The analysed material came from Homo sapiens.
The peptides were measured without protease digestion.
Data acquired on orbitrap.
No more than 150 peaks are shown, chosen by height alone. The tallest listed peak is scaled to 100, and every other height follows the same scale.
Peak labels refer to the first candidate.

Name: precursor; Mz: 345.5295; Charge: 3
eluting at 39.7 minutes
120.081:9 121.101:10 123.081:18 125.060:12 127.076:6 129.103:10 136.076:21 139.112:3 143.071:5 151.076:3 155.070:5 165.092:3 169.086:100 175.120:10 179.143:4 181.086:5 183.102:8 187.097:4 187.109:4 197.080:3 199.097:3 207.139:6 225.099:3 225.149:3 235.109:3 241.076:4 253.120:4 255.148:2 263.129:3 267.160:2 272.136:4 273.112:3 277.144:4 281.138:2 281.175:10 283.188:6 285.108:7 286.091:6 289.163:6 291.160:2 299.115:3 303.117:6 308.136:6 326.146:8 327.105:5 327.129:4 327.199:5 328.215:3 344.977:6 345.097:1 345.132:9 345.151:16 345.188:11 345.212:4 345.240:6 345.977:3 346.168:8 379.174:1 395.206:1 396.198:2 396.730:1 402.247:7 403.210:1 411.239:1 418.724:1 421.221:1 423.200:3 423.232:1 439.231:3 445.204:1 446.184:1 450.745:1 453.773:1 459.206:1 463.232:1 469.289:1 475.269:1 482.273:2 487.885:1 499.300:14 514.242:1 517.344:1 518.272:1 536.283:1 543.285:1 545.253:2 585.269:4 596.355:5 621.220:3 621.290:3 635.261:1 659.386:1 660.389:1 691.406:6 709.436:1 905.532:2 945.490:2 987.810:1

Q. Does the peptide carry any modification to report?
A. None.

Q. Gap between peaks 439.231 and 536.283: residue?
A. The residue mass of proline (P) is 97.053, which matches the gap of 97.052.

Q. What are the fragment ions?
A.
y1: 175.120
y2: 289.163
y3: 402.247
y4: 499.300
y5: 596.355
y6: 709.436
b3: 326.146
b4: 439.231
b5: 536.283
y2-17: 272.136
y4-17: 482.273
b3-18: 308.136
b4-18: 421.221
b5-18: 518.272
a4: 411.239

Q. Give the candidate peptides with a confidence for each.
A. TSHIPPLNR
Certainty: 99%

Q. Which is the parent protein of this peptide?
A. Interferon-stimulated 20 kDa exonuclease-like 2 (ISG20L2, Q9H9L3), residues 283 to 291.

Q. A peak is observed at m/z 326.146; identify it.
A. Assignment for m/z 326.146: b3, i.e. the first 3 residues (TSH), charge 1+.

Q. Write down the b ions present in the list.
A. b3, b4 and b5.

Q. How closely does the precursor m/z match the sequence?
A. The error is -0.2 ppm relative to the theoretical m/z of 345.5296.